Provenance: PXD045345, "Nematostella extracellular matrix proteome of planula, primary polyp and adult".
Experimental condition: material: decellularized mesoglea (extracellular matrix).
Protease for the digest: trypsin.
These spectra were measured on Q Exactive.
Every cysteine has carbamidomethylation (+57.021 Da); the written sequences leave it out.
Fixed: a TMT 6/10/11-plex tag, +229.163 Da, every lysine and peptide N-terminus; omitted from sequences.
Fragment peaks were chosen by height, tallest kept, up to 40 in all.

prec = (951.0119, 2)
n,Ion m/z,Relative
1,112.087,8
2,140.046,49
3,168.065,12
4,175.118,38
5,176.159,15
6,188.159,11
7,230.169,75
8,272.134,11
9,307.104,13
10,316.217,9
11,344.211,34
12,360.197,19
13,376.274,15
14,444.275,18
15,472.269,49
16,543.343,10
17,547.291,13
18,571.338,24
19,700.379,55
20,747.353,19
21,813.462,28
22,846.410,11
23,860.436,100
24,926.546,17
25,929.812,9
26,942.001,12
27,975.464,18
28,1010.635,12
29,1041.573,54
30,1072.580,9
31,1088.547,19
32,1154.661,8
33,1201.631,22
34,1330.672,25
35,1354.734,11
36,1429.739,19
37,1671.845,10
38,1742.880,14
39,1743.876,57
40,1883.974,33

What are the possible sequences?
NQVEIIDIGGGMGVNR
Estimated confidence: very strong, 99%
Not ruled out: -

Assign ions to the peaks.
175.118 (y1) | 747.353 (y8) | 860.436 (y9) | 975.464 (y10) | 1088.547 (y11) | 1201.631 (y12) | 1330.672 (y13) | 1429.739 (y14) | 344.211 (b1) | 472.269 (b2) | 571.338 (b3) | 700.379 (b4) | 813.462 (b5) | 926.546 (b6) | 1041.573 (b7) | 1154.661 (b8) | 272.134 (y2-NH3) | 316.217 (a1) | 444.275 (a2) | 543.343 (a3) | 942.001 (prec-H2O++) | 112.087 (R-NH3 immonium) | 230.169 (intact tag)

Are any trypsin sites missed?
Count: 0.

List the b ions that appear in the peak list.
b1, b2, b3, b4, b5, b6, b7 and b8.

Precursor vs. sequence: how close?
The error is +2.8 ppm relative to the theoretical m/z of 951.0092.